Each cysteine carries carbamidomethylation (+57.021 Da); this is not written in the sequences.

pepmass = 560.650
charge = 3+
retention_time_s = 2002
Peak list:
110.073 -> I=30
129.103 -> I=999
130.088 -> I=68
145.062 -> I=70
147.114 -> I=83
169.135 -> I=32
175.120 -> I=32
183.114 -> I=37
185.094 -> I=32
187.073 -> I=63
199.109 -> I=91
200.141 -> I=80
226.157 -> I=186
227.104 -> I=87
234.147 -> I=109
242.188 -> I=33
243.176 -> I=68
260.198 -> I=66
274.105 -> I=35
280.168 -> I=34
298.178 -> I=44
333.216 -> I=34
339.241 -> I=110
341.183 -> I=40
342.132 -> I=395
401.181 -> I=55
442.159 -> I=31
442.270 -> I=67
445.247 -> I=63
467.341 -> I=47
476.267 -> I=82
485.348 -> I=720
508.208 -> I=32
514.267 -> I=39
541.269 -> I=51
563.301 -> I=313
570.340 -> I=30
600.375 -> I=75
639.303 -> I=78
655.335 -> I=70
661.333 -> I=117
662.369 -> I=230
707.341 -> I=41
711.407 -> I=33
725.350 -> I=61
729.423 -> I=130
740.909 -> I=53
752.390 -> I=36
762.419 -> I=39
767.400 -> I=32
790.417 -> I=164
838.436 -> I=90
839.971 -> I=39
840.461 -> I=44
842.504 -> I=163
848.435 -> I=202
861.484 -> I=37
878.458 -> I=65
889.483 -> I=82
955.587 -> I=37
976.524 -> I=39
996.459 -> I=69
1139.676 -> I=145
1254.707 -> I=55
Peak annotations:
| m/z | ion |
|---|---|
| 129.103 | y1-H2O |
| 485.348 | y4 |
| 342.132 | internal PED |
| 842.504 | y7 |
| 1139.676 | y10 |
| 729.423 | y6 |
| 339.241 | internal PKI |
| 838.436 | b8 |
| 147.114 | y1 |
| 476.267 | b9^2 |
| 200.141 | b2 |
| 639.303 | internal PEDPSL |
| 600.375 | y5 |
| 655.335 | internal PSLLED |
| 130.088 | y1-NH3 |
| 243.176 | y4^2 |
| 260.198 | y2 |
| 725.350 | b7 |
| 1254.707 | y11 |
| 740.909 | y13^2 |
| 541.269 | b5 |
| 467.341 | y4-H2O |
| 298.178 | internal PSL |
| 707.341 | b7-H2O |
| 341.183 | internal DPK |
| 955.587 | y8 |
| 183.114 | b2-NH3 |
| 280.168 | b3-NH3 |
| 711.407 | y6-H2O |
| 242.188 | y2-H2O |
| 570.340 | y10^2 |
Possible sequences:
1. AKPEDPSLLEDPKIK [0.99]
Calculated monoisotopic mass: 1678.9142 Da | Neutral mass: 1678.928 Da | Stretches of unproven order: A1-K2, P3-E4, P6-S7, P12-K13

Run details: The material is from Homo sapiens. Ion dissociation was performed by HCD.